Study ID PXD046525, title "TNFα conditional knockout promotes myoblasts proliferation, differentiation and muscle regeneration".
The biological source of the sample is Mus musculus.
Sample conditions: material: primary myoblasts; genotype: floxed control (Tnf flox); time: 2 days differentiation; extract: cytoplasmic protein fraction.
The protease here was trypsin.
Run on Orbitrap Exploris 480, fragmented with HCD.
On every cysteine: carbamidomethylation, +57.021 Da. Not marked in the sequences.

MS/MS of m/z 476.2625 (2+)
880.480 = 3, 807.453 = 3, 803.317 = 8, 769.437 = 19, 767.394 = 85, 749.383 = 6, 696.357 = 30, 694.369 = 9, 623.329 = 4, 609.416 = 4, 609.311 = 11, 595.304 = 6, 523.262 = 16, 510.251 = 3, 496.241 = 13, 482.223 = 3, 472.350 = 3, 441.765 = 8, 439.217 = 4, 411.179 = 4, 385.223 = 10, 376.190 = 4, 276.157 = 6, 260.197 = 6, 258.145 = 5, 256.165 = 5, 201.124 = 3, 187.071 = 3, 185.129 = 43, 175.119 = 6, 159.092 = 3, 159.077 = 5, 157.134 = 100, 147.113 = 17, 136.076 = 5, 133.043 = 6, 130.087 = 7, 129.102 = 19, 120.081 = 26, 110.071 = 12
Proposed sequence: ALASLGYEK
Assignment confidence: 99%
Modifications: none; Chemical formula: C43H70N10O14; Calculated mass: 950.5073 Da; Precursor error: +3.3 ppm; Explained intensity: 67%; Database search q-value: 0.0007; Source protein: Programmed cell death 6-interacting protein (Pdcd6ip, Q9WU78); Taxon: Mus musculus; Peptide ends: one end was not made by the enzyme; Residues whose order the peaks leave open: S4-L5
Matched peaks: [(129.102, "y1-H2O"), (130.087, "y1-NH3"), (136.076, "immonium Y"), (147.113, "y1"), (157.134, "a2"), (159.077, "internal-AS"), (185.129, "b2"), (201.124, "internal-SL"), (256.165, "b3"), (258.145, "y2-H2O"), (276.157, "y2"), (439.217, "y3"), (496.241, "y4"), (696.357, "y6"), (749.383, "y7-H2O"), (767.394, "y7"), (880.480, "y8")]